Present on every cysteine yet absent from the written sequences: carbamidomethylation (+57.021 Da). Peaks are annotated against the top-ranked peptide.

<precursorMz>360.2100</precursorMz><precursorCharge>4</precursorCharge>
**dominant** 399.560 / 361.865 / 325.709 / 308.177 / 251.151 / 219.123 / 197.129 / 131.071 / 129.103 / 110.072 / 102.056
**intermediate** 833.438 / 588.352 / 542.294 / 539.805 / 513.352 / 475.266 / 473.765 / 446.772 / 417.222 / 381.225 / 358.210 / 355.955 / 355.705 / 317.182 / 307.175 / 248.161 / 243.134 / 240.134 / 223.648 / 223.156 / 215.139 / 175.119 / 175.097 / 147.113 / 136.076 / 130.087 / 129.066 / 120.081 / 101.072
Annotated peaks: 129.103 = y_1-H2O; 110.072 = immonium H; 251.151 = int(LH); 102.056 = immonium E; 399.560 = y_10^3; 361.865 = y_9^3; 308.177 = y_5-H2O^2; 147.113 = y_1; 542.294 = y_9^2; 417.222 = y_7^2; 473.765 = y_8^2; 475.266 = b_4-NH3; 130.087 = y_1-NH3; 223.156 = int(LH-CO); 355.705 = prec-H2O^4; 355.955 = prec-H2O^4 M+1; 317.182 = y_5^2; 101.072 = a_1; 248.161 = y_2; 588.352 = b_5-NH3; 358.210 = y_3-H2O; 833.438 = y_7
ID: QLLHLAEEKQTK, high
Modifications: none
Calculated monoisotopic mass: 1436.7987 Da
Precursor error: +8.4 ppm
Intensity explained: 61%
Stretches of unproven order: Q1-L2, A6-E7, E8-Q10

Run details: The sample was sourced from Homo sapiens. The sample: strain: K562; material: cytoplasmic fraction; extract: total protein; method: nanoLC-MS/MS Q Exactive Plus, data-dependent. Protease used: trypsin. Acquired with HCD fragmentation.